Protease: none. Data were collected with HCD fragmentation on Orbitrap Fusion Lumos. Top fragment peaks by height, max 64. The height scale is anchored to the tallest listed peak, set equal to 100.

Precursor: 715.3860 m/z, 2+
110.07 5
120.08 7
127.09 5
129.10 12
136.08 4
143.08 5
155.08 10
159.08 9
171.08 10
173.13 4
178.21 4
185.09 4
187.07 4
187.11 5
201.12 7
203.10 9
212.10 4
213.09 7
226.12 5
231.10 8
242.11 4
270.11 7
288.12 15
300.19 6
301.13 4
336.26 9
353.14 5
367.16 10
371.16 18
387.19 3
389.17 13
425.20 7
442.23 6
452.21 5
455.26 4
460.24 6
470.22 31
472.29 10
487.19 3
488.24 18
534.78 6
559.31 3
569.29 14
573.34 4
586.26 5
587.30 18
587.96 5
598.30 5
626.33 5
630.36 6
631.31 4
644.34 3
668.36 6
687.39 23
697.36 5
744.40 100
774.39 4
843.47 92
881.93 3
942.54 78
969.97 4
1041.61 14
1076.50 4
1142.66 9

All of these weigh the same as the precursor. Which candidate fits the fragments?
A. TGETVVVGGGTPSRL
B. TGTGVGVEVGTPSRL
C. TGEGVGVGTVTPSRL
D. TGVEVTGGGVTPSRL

A = TGETVVVGGGTPSRL. Matched b and y fragment ions: 13 for A, 4 for B, 5 for C and 7 for D.

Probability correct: 99%
Assigned peaks: 159.08 = b2, 173.13 = internal-TV-CO, 185.09 = internal-PS, 187.07 = internal-GE, 201.12 = internal-TV, 203.10 = internal-ET-CO, 213.09 = internal-ET-H2O, 231.10 = internal-ET, 270.11 = b3-H2O, 288.12 = b3, 300.19 = internal-TVV, 371.16 = b4-H2O, 387.19 = internal-GETV, 389.17 = b4, 455.26 = y4-NH3, 460.24 = a5, 470.22 = b5-H2O, 472.29 = y4, 488.24 = b5, 559.31 = a6, 569.29 = b6-H2O, 573.34 = y5, 587.30 = b6, 630.36 = y6, 668.36 = b7-H2O, 744.40 = y8, 843.47 = y9, 942.54 = y10, 1041.61 = y11, 1142.66 = y12